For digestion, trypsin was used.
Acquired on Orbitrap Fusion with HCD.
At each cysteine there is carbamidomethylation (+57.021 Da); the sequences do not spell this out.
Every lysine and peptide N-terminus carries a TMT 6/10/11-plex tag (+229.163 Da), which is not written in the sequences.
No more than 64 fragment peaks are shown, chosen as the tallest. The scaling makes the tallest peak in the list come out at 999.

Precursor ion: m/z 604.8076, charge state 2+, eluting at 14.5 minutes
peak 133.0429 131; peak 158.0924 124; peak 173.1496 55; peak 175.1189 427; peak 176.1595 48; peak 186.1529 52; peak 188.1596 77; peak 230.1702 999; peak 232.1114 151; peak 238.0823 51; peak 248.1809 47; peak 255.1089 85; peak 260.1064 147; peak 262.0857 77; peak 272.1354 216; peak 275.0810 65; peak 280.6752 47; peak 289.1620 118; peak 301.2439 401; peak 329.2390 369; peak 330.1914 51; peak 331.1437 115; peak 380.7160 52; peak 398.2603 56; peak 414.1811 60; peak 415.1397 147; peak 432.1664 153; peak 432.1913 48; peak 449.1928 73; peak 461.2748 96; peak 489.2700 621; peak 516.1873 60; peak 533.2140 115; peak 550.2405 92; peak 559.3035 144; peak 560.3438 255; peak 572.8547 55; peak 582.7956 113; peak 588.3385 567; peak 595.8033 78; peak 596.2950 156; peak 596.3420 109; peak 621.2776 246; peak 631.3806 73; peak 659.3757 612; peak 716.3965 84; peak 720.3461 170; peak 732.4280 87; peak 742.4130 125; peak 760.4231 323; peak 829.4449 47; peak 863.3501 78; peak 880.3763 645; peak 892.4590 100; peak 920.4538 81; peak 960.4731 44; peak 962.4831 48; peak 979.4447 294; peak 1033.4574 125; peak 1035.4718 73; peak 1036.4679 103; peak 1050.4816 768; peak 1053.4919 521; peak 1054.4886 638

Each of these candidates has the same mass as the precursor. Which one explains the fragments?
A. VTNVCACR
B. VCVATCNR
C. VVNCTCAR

Option B, VCVATCNR.

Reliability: firm
Explained peaks: 230.1702: tag ion, 880.3763: y7, 489.2700: b2, 659.3757: b4, 588.3385: b3, 175.1189: y1, 301.2439: a1, 329.2390: b1, 760.4231: b5, 560.3438: a3, 621.2776: y5, 272.1354: y2-NH3, 720.3461: y6, 596.2950: precursor-NH3²⁺, 432.1664: y3-NH3, 232.1114: int CV-CO, 260.1064: int CV, 133.0429: immonium C(cam), 742.4130: b5-H2O, 158.0924: y1-NH3, 289.1620: y2, 533.2140: y4-NH3, 331.1437: int CVA, 892.4590: a6, 461.2748: a2, 550.2405: y4, 732.4280: a5, 920.4538: b6, 863.3501: y7-NH3, 595.8033: precursor-H2O²⁺, 262.0857: int TC, 449.1928: y3, 631.3806: a4, 275.0810: int CN, 432.1913: int CVAT